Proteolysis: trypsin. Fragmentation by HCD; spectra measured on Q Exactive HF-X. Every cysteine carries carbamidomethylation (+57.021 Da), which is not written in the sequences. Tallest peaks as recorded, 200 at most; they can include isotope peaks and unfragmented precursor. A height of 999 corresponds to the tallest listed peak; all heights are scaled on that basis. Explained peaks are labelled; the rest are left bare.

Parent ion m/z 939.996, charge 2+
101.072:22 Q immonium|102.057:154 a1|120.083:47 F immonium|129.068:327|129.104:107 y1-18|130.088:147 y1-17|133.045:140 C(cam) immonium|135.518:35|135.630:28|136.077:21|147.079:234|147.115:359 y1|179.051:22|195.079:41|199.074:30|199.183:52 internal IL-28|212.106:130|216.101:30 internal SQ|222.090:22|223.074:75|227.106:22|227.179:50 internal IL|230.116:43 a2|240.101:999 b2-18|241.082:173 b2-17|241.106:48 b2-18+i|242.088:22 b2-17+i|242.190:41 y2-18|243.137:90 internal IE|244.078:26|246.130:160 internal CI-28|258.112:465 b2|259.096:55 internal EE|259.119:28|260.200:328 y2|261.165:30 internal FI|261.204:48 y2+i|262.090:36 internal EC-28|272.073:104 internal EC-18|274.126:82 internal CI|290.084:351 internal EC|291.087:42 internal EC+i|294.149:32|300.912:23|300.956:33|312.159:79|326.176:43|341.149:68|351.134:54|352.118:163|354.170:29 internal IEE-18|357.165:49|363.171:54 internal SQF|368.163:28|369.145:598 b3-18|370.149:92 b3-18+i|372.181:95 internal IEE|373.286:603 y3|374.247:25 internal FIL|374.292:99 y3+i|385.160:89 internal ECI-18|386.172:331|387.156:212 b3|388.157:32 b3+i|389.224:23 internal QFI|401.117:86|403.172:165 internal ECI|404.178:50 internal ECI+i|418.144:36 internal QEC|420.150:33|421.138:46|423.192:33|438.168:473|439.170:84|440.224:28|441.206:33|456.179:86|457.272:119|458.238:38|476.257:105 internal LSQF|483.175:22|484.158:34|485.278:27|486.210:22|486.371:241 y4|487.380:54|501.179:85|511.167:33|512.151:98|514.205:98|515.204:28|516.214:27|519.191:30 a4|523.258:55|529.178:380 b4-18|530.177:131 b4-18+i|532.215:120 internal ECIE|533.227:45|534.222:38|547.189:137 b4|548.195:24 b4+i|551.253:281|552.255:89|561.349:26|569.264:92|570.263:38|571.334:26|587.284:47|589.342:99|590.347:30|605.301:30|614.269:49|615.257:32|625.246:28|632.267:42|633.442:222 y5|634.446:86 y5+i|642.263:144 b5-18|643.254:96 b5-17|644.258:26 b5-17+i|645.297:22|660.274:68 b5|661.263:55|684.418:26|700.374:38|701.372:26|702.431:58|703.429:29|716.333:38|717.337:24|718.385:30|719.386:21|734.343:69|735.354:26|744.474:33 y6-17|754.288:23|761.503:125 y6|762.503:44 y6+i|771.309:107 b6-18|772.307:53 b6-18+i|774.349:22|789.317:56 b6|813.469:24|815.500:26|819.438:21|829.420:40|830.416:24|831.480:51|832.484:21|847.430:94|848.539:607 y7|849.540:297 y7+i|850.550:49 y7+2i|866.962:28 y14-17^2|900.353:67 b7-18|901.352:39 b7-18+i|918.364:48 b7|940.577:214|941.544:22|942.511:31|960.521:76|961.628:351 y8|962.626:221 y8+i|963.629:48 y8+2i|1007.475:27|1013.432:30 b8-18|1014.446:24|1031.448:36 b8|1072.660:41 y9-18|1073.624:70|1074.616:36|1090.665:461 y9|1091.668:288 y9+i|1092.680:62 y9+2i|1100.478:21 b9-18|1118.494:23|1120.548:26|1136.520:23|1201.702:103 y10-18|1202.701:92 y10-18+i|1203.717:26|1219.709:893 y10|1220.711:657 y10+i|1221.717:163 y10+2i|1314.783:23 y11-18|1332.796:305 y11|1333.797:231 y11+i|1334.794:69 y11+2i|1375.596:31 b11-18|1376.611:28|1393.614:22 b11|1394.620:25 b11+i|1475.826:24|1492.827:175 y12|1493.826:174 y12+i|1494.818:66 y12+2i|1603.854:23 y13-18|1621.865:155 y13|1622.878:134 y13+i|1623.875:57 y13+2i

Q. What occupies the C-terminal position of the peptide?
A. Lysine, i.e. K.

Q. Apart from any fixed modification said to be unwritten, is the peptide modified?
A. Modifications to report: none.

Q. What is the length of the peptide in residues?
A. The peptide is 15 residues long.

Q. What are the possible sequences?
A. {"EQECIEELSQFILLK": "99%"}

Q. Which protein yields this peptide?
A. XRE family transcriptional regulator (CKN69_05220, A0A2R8A411, Carnobacterium divergens), residues 70 to 84 (shared; other genes: 1).